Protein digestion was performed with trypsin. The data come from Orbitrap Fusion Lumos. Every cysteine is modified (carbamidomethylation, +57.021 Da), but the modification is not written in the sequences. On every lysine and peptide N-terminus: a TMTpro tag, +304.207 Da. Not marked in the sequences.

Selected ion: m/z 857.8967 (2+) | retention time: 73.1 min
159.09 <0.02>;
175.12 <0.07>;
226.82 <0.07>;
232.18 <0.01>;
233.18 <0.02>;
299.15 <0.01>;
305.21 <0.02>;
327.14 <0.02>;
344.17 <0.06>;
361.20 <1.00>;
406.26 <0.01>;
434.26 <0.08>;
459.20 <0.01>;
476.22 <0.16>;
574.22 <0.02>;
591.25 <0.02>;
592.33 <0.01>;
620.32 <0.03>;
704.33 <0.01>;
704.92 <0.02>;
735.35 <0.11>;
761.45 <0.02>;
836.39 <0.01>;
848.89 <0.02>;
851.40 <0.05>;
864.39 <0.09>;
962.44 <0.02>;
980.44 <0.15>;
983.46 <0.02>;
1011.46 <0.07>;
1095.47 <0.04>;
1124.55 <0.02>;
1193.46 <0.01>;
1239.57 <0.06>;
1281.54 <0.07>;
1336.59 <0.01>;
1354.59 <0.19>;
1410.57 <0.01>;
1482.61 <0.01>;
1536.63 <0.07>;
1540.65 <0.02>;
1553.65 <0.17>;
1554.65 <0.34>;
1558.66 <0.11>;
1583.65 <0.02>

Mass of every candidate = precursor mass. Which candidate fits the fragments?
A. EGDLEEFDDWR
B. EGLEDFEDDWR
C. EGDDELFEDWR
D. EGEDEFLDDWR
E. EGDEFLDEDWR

Answer: D

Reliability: almost certain, 99%
Fragment annotation:
| m/z | ion |
|---|---|
| 361.20 | y2 |
| 1354.59 | b9 |
| 476.22 | y3 |
| 980.44 | y7 |
| 735.35 | b4 |
| 864.39 | b5 |
| 434.26 | b1 |
| 1011.46 | b6 |
| 1281.54 | y10 |
| 175.12 | y1 |
| 1239.57 | b8 |
| 344.17 | y2-NH3 |
| 851.40 | y6 |
| 1095.47 | y8 |
| 620.32 | b3 |
| 159.09 | Imm-W |
| 848.89 | precursor-H2O²⁺ |
| 962.44 | y7-H2O |
| 1124.55 | b7 |
| 983.46 | a6 |
| 305.21 | cleaved tag |
| 574.22 | y4-NH3 |
| 591.25 | y4 |
| 406.26 | a1 |
| 592.33 | a3 |
| 459.20 | y3-NH3 |
| 836.39 | a5 |
| 1336.59 | b9-H2O |
| 704.33 | y5 |